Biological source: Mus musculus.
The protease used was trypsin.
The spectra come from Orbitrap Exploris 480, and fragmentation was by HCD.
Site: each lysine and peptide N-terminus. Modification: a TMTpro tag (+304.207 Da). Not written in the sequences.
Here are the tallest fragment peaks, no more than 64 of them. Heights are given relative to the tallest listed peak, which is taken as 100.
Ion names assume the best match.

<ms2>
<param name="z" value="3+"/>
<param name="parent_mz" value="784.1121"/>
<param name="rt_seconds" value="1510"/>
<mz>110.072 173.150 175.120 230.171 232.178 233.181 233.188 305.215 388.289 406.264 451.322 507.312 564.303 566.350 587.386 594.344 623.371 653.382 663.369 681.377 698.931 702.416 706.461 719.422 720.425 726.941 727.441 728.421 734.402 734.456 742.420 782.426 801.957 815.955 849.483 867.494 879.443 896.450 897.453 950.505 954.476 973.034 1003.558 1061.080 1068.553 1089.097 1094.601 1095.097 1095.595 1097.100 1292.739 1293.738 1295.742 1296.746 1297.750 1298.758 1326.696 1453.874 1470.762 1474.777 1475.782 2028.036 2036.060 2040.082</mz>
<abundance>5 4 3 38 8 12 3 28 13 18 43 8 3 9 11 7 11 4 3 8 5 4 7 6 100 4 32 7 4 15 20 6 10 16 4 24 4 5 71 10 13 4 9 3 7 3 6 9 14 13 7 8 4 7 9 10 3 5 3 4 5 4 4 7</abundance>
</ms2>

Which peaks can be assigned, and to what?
[(451.322, "y1 +K"), (566.350, "y2 +D"), (623.371, "y3 +G"), (720.425, "y4 +P"), (867.494, "y5 +F"), (698.931, "y7 2+ +PK"), (1453.874, "y8 +G"), (727.441, "y8 2+"), (973.034, "y13 2+"), (406.264, "b1 +T"), (507.312, "b2 +T"), (594.344, "b3 +S"), (681.377, "b4 +S"), (782.426, "b5 +T"), (897.453, "b6 +D"), (954.476, "b7 +G"), (742.420, "b9 2+ +PK"), (815.955, "b10 2+ +F"), (950.505, "b13 2+ +PGD"), (702.416, "y4-H2O"), (849.483, "y5-H2O"), (663.369, "b4-H2O"), (879.443, "b6-H2O"), (653.382, "a4"), (587.386, "GPK internal"), (734.456, "GPKF internal"), (305.215, "intact tag")]

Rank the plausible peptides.
1. TTSSTDGPKFPGDK, confident

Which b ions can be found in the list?
b1, b2, b3, b4, b5, b6, b7, b9, b10 and b13.

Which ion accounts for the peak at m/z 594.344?
mz=594.344; ion=b3; description=the first 3 residues (TTS), charge 1+